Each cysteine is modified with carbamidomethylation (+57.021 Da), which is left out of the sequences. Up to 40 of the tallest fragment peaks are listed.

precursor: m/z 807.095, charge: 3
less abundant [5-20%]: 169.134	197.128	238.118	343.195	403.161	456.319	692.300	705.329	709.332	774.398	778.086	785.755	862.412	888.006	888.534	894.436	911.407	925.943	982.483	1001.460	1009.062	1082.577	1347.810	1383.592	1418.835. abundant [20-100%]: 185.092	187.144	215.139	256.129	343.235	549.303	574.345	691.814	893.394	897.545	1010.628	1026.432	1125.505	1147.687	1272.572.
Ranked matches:
1. SPAM(+15.99)NQDQIASIHLAEQLLPVK (prob. 0.99)
Theoretical neutral mass: 2418.2577 Da | Residues whose order the peaks leave open: N5-Q6, D7-I9, S11-I12, A15-Q17, P20-K22
Peak assignments:
y(3): 343.235
y(8): 897.545
y(9): 1010.628
y(10): 1147.687
b(3): 256.129
b(2): 185.092
y(10)²⁺: 574.345
b(17)²⁺: 925.943
y(18)²⁺: 1009.062
PV-CO internal: 169.134
PV internal: 197.128
b(13)²⁺: 705.329
b(18)²⁺: 982.483
b(4): 403.161
y(16)²⁺: 888.006
y(21)³⁺: 778.086
y(13): 1418.835
y(4): 456.319
b(3)-H2O: 238.118
y(12): 1347.810
y(19)²⁺: 1082.577

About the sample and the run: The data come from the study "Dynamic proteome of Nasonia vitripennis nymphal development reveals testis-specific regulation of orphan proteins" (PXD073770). This sample is of Nasonia vitripennis origin. Peptides were produced with trypsin as the protease. Acquired on Q Exactive HF.